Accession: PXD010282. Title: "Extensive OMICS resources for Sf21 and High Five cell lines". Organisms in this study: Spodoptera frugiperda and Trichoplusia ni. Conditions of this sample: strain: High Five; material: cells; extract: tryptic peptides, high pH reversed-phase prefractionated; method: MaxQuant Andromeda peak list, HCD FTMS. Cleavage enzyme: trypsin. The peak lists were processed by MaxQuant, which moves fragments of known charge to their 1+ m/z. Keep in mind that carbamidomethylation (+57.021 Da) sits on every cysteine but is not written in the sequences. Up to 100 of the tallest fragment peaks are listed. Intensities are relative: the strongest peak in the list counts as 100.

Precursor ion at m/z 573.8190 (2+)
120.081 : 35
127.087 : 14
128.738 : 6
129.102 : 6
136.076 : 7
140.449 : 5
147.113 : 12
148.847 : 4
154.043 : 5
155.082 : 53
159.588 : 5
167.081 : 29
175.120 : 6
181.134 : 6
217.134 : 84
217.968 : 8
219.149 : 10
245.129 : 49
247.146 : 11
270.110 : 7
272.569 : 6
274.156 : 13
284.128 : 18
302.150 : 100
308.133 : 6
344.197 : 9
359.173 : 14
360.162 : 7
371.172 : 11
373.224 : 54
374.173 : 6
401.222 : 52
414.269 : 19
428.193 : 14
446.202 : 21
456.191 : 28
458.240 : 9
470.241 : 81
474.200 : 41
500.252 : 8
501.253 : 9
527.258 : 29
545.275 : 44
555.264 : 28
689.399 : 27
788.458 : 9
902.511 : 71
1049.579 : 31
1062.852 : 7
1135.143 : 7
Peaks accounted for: 147.113 is y(1) | 414.269 is y(4) | 689.399 is y(6) | 788.458 is y(7) | 902.511 is y(8) | 1049.579 is y(9) | 245.129 is b(2) | 359.173 is b(3) | 458.240 is b(4) | 129.102 is y(1)-18 | 217.134 is a(2) | 120.081 is imm F
Call: PFNVFQGPLK, confident, 99%
Elemental formula: C56H83N13O13 | Monoisotopic mass: 1145.6233 Da | Mass error: +0.1 ppm | Share of listed intensity explained: 32% | Backbone bonds with an ion: 6 of 9 | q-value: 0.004 | Specificity: one end was not made by the enzyme | Residues whose order the peaks leave open: F5-Q6, G7-L9